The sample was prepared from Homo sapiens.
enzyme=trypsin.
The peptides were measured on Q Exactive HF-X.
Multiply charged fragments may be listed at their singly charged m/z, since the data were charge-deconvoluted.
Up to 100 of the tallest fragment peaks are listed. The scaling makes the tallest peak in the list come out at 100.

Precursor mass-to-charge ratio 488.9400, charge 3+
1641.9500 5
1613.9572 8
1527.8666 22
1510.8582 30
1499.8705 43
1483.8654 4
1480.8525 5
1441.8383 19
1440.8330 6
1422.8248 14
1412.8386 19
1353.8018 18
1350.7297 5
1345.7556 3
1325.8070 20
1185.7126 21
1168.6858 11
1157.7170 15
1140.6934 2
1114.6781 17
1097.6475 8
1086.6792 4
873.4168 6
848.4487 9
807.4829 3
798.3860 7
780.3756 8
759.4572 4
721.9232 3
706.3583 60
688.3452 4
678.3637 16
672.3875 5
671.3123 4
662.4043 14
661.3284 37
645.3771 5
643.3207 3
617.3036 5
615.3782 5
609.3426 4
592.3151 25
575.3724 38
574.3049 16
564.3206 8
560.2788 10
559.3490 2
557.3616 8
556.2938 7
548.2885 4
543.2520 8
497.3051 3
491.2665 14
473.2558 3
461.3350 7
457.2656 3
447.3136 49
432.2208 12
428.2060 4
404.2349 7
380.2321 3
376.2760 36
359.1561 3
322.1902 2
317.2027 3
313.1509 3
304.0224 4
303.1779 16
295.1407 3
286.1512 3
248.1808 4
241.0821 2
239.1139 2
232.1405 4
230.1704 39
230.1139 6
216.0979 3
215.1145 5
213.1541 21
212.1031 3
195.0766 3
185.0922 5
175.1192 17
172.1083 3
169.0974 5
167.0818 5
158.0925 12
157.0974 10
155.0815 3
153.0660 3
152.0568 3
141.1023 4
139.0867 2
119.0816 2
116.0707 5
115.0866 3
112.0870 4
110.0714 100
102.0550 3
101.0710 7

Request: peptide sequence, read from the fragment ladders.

At charge 3+, a precursor m/z of 488.9400 gives a neutral mass of 1463.798 Da.

Stepping through the y ions from the C-terminus, beginning from water plus a proton (19.018):
y1 376.2760: +357.2582 = K(+229.16)
y2 447.3136: +71.0376 = A
y3 575.3724: +128.0588 = Q
y4 662.4043: +87.0319 = S
y5 759.4572: +97.0529 = P
Subtract the last y ion from the whole peptide (MH+): 705.35 = a gap (residues unknown)

The b ladder begins at 1.007 (a proton) and is read from the N-terminus:
b1 317.2027: +316.1954 = S with the terminal +229.16
b2 404.2349: +87.0322 = S
b3 491.2665: +87.0316 = S
b4 592.3151: +101.0486 = T
b5 706.3583: +114.0432 = N

The matching peptide is (tmt)-SSSTNPSQAK(tmt); 1463.799 Da is its calculated mass.

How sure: very strong
Identified fragments:
376.28	y1
447.31	y2
575.37	y3
662.40	y4
759.46	y5
380.23	y5++
317.20	b1
404.23	b2
491.27	b3
592.32	b4
706.36	b5
557.36	y3-H2O
645.38	y4-NH3
473.26	b3-H2O
574.30	b4-H2O
688.35	b5-H2O
873.42	b7-NH3
564.32	a4
678.36	a5
295.14	int. TNP-H2O
313.15	int. TNP
101.07	imm(Q)
230.17	tag ion